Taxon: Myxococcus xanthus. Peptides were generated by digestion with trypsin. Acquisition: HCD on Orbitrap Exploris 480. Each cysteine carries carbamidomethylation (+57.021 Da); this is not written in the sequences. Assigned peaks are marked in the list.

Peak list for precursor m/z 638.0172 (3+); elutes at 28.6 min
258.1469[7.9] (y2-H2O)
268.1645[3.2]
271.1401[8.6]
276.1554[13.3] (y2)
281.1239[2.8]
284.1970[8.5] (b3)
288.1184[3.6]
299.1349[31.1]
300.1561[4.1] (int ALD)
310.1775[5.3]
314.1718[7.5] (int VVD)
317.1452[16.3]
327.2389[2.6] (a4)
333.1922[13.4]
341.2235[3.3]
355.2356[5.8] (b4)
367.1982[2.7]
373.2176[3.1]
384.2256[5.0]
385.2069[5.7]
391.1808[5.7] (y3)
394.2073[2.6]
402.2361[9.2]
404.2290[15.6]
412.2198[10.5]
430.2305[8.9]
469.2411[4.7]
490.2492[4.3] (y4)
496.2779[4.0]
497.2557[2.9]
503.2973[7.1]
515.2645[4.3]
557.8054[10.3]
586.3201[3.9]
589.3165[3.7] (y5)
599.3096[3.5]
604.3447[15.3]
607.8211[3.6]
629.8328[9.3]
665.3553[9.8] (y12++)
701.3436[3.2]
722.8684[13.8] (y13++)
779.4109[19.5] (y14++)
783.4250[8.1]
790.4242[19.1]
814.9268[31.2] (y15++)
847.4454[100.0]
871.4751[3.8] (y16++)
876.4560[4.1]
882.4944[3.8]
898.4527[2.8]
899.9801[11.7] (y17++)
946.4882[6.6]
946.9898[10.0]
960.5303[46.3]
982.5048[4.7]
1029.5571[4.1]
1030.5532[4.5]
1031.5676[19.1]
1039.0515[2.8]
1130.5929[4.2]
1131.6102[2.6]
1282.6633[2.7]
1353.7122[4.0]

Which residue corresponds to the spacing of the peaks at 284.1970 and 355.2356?
Delta = 71.0386; match: alanine (A) (residue mass 71.0371).

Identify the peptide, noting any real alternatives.
LGIALDGDADRLIVVDEK (near certain)

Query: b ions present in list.
b3 and b4.

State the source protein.
Phosphoglucosamine mutase (glmM, Q1D498), residues 246 to 263.